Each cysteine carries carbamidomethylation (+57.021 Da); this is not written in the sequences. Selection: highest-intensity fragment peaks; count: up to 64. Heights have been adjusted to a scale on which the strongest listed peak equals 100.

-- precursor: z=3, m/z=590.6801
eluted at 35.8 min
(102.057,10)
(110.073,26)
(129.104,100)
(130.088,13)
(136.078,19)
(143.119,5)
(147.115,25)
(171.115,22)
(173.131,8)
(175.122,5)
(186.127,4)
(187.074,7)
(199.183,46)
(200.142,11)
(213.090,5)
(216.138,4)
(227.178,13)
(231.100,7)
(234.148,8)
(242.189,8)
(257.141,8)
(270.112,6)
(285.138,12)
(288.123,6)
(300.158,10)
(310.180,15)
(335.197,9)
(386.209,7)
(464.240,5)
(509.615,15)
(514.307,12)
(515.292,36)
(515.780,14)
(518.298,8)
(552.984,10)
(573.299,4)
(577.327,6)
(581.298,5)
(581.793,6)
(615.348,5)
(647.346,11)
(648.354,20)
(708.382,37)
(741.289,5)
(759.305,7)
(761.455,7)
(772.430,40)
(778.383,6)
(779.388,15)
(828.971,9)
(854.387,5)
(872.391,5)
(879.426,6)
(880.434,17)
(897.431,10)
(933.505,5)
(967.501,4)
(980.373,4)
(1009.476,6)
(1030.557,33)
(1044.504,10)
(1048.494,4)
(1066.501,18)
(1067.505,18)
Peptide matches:
  ILKGEAKPGDLAIETSK (0.99)
Modifications: none; Elemental formula: C78H136N20O26; Theoretical neutral mass: 1768.9935 Da; Precursor error: +14.1 ppm; Matched intensity: 53%; Bonds covered: 12 of 16; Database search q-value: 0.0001; From protein: ABC transporter substrate-binding protein (RAK27_06780, A0AAW9JSW3); Organism: Carnobacterium maltaromaticum; Stretches of unproven order: G4-E5, A6-K7, G9-D10, L11-A12
Labelled peaks: 147.115: y1 | 234.148: y2 | 335.197: y3 | 464.240: y4 | 577.327: y5 | 761.455: y7 | 933.505: y9 | 1030.557: y10 | 515.780: y10(2+) | 615.348: y12(2+) | 708.382: y14(2+) | 772.430: y15(2+) | 515.292: y15(3+) | 828.971: y16(2+) | 552.984: y16(3+) | 227.178: b2 | 129.104: y1-H2O | 130.088: y1-NH3 | 216.138: y2-H2O | 199.183: a2 | 270.112: internal PGD | 386.209: internal KGEA | 102.057: E immonium
Likely co-fragmented peptide: LGETMESNGLK, charge 2, m/z 589.80; its peaks: 171.115: b2 | 300.158: b3 | 518.298: y5 | 647.346: y6 | 778.383: y7

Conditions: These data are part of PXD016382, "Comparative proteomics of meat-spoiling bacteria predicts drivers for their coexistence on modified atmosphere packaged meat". Conditions of this sample: material: bacterial cells; medium: meat simulation medium; time: exponential growth phase. The peptides come from proteins digested with trypsin. Instrument and fragmentation method: Q Exactive HF-X, HCD.